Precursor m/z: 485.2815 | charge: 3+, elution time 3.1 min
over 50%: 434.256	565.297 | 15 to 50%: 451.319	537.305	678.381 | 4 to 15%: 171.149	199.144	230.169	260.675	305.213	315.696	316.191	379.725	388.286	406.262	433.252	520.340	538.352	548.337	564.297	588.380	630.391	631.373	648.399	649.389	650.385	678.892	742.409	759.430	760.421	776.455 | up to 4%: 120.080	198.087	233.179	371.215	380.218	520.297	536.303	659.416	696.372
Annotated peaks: {"451.319": "y1+", "520.340": "y2+", "260.675": "y2++", "648.399": "y3+", "776.455": "y4+", "434.256": "b1+", "565.297": "b2+", "678.381": "b3+", "630.391": "y3-H2O+", "631.373": "y3-NH3+", "315.696": "y3-H2O++", "316.191": "y3-NH3++", "759.430": "y4-NH3+", "379.725": "y4-H2O++", "380.218": "y4-NH3++", "406.262": "a1+", "537.305": "a2+", "650.385": "a3+", "198.087": "QS[Dehydrated] internal", "305.213": "tag ion"}
Putative IDs: {"[TMTpro]-EMLQQS[Dehydrated]K[TMTpro]": "85%"}
PTMs: a TMTpro tag on the N-terminus, dehydration on S6 and a TMTpro tag on K7 | Formula: C51[13C]14H110N12[15N]4O18S | Monoisotopic mass: 1452.8256 Da | Intensity explained: 77% | Cleavages seen: 6 of 6 | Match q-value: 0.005

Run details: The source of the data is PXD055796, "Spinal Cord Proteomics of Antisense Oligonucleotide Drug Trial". Derived from Homo sapiens. The sample: run type: fraction series; material: spinal cord tissue; extract: high-pH reversed-phase peptide fraction; fraction: 87. The digesting enzyme was trypsin. Instrument: Orbitrap Astral; fragmentation: HCD.